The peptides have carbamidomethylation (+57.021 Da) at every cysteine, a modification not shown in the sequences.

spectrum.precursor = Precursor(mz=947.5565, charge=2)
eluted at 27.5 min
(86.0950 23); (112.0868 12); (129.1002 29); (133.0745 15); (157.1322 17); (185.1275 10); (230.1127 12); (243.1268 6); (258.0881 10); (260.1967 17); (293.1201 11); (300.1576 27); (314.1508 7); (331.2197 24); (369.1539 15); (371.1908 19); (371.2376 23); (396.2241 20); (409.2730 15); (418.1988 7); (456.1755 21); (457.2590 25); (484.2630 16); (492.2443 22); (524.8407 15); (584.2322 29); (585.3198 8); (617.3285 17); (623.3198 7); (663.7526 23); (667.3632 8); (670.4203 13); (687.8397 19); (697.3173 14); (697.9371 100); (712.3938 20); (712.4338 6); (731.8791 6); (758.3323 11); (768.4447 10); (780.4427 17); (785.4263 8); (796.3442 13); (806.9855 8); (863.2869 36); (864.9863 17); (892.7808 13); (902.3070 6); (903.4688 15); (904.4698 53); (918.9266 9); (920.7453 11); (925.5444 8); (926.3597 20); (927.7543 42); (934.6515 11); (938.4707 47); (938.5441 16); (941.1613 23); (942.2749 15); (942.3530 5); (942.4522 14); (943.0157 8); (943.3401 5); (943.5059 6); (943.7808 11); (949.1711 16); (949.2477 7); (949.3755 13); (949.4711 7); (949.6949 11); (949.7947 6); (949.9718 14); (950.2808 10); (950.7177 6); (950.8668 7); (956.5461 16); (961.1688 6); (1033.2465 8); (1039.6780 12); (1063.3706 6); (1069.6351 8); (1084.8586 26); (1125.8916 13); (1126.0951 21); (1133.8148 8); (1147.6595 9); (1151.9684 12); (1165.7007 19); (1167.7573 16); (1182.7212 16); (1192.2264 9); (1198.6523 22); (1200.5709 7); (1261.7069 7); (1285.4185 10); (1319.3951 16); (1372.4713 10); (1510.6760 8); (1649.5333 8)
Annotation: [(331.2197, "y2"), (956.5461, "y9"), (1069.6351, "y10"), (1182.7212, "y11"), (697.9371, "y13^2"), (185.1275, "b2"), (712.3938, "b7"), (938.5441, "b9"), (1165.7007, "y11-17"), (157.1322, "a2"), (86.0950, "Imm-L/I"), (112.0868, "Imm-R-17")]
Peptide matches:
1) ALEADLVLLTVSGPALRR (0.90)
Formula: C84H148N24O25 | Calculated monoisotopic mass: 1893.1047 Da | Precursor error: -3.3 ppm | Bond coverage: 6 of 17 | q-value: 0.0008 | Residues the ladder does not order: A1-L2, E3-D5, L6-V7, T10-L16

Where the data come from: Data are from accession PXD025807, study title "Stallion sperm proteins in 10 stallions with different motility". Source organism: Equus caballus. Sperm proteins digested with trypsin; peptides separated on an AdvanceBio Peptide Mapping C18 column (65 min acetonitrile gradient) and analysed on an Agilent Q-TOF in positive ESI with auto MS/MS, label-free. Experimental condition: material: spermatozoa; method: reversed-phase UHPLC, positive ESI, Q-TOF, auto MS/MS, label-free. enzyme=trypsin. Tandem mass spectra were obtained by CID.